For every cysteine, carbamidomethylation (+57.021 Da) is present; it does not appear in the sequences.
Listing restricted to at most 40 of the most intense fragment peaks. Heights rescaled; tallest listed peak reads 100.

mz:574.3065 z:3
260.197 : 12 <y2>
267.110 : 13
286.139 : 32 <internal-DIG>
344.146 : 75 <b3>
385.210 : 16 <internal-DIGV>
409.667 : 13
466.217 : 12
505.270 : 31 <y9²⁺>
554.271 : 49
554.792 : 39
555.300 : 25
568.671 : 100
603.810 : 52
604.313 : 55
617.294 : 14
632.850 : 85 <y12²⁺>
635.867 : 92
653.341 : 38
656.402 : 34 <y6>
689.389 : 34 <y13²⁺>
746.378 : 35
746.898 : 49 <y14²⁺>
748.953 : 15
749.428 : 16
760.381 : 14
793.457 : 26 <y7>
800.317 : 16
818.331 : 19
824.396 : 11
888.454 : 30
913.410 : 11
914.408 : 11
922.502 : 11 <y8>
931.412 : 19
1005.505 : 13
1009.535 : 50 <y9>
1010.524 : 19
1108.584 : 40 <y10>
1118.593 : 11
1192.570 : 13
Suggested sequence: DLDIGVVSEHPAEVIK (confidence 99%)
Calculated mass: 1719.9043 Da
Mass error: -3.9 ppm
Share of listed intensity explained: 40%
Taxon: Myxococcus xanthus
Precursor neutral mass: 1719.898 Da
Residues whose order the peaks leave open: D1-L2, G5-V6, P11-V14, I15-K16

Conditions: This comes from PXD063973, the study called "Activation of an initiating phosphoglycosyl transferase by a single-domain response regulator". This sample is of Myxococcus xanthus DK 1622 origin. Sample details: strain: DK1622 background; material: cells. Proteins were proteolysed with trypsin. Tandem mass spectra were obtained on Orbitrap Exploris 480 by means of HCD fragmentation.